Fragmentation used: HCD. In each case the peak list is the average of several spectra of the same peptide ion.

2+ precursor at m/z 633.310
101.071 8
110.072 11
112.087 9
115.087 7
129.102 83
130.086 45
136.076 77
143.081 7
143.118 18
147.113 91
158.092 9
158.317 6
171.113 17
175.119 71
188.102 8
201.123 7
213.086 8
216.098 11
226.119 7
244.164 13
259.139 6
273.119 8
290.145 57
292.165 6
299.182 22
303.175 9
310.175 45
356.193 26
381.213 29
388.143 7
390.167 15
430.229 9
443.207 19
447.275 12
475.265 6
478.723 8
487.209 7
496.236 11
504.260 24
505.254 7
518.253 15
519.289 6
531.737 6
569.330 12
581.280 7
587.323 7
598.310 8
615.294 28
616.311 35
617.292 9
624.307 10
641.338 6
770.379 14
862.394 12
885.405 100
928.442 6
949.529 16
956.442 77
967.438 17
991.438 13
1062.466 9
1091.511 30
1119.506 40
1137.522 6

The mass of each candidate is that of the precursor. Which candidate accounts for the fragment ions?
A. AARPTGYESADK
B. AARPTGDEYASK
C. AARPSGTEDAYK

C fits best.

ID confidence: 0.99
What each peak is: y1 (147.113), y2 (310.175), y3 (381.213), y4 (496.236), y9 (967.438), b2 (143.081), b3 (299.182), b7 (641.338), b8 (770.379), b9 (885.405), b9^2+ (443.207), b10 (956.442), b10^2+ (478.723), b11 (1119.506), y1-H2O (129.102), y1-NH3 (130.086), y2-H2O (292.165), a2 (115.087), a10 (928.442), a11 (1091.511), parent-H2O^2+ (624.307), immonium R-NH3 (112.087), immonium Y (136.076)